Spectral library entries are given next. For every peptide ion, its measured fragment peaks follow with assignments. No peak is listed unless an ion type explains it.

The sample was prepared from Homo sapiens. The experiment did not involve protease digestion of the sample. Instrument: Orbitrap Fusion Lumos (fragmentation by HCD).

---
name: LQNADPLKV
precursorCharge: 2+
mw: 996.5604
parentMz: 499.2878
x: [118.086,183.149,186.087,211.144,214.155,225.123,229.155,242.150,242.186,243.109,246.181,284.124,301.114,314.145,326.171,339.166,339.239,356.193,359.266,397.208,398.167,399.235,427.230,429.173,433.740,438.308,442.746,454.266,456.318,490.776,524.249,525.230,542.257,571.347,621.298,622.280,642.382,724.400,735.369,739.392,752.393,756.425,866.474,867.458,884.484]
int: [4,6,5,8,4,22,3,50,4,3,33,2,5,2,4,3,24,7,3,2,6,1,4,3,10,3,3,3,75,3,1,6,9,11,4,4,12,1,4,7,10,100,3,26,13]
label: ["y1","int. PL-28","int. NA","int. PL","a2","b2-17","y2-17","b2","int. LK","int. QN","y2","int. ADP","int. NAD","int. QNA","int. DPL","b3-17","int. PLK","b3","y3","int. ADPL","int. NADP","a4","b4","int. QNAD","y8-18^2","y4-18","y8^2","int. DPLK","y4","precursor-17^2","b5-18","b5-17","b5","y5","b6-18","b6-17","y6","a7","b7-17","y7-17","b7","y7","y8-18","y8-17","y8"]
Estimated probability: 99%

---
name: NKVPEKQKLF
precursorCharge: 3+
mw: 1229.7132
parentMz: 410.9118
x: [120.081,166.086,226.118,243.145,279.170,324.204,325.187,342.212,355.198,370.245,390.236,405.235,407.265,445.260,483.254,494.795,517.312,518.298,535.324,611.352,663.419,724.433,889.512]
int: [100,74,43,25,14,8,13,31,15,8,8,10,16,57,10,10,9,10,10,26,18,35,30]
label: ["imm. F","y1","b2-17","b2","y2","b3-18","b3-17","b3","int. PEK","int. QKL","y3-17","precursor-17^3","y3","y7^2","int. PEKQ","y8^2","y4-18","y4-17","y4","int. PEKQK","y5","int. PEKQKL","y7"]
Estimated probability: 99%

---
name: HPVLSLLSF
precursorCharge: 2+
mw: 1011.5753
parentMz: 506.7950
x: [110.071,120.081,166.086,169.133,173.128,183.113,197.129,199.180,201.123,227.175,235.107,235.119,253.118,310.213,314.208,315.193,316.177,334.187,348.191,397.245,415.252,424.256,429.261,447.272,497.790,498.285,510.328,516.292,534.304,619.393,623.413,629.377,647.387,732.478,742.461,760.472,819.508,829.492,847.503,857.512]
int: [8,48,100,3,8,3,4,5,11,7,11,21,97,6,1,3,12,5,4,4,2,4,6,10,4,5,8,13,19,14,8,54,70,18,30,52,3,22,14,4]
label: ["imm. H","imm. F","y1","int. PV-28","int. LS-28","int. LS-18","int. PV","int. LL-28","int. LS","int. LL","y2-18","b2","y2","int. PVL","int. LSL","b6-18^2","b3-18","b3","y3-18","int. PVLS","b8-18^2","b8^2","b4-18","b4","precursor-18^2","precursor-17^2","int. PVLSL","b5-18","b5","a6","int. PVLSLL","b6-18","b6","a7","b7-18","b7","a8","b8-18","b8","y8-18"]
Estimated probability: 99%

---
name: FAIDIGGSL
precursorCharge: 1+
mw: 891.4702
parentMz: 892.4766
x: [120.081,191.118,201.123,202.082,219.113,219.132,228.134,258.145,276.154,286.138,300.155,315.166,332.196,333.176,342.202,343.161,413.240,419.227,428.250,429.213,446.262,447.223,543.280,743.375]
int: [20,20,21,6,63,12,8,4,3,7,27,26,20,5,7,9,4,4,4,3,5,100,5,3]
label: ["imm. F","a2","y2-18","int. GGS","b2","y2","int. IGG","y3-18","y3","int. DIG","int. AID","y4-18","b3","y4","int. IDI","int. DIGG","int. AIDI","a4","y5-18","b4-18","y5","b4","y6-18","b8-18"]
Estimated probability: 99%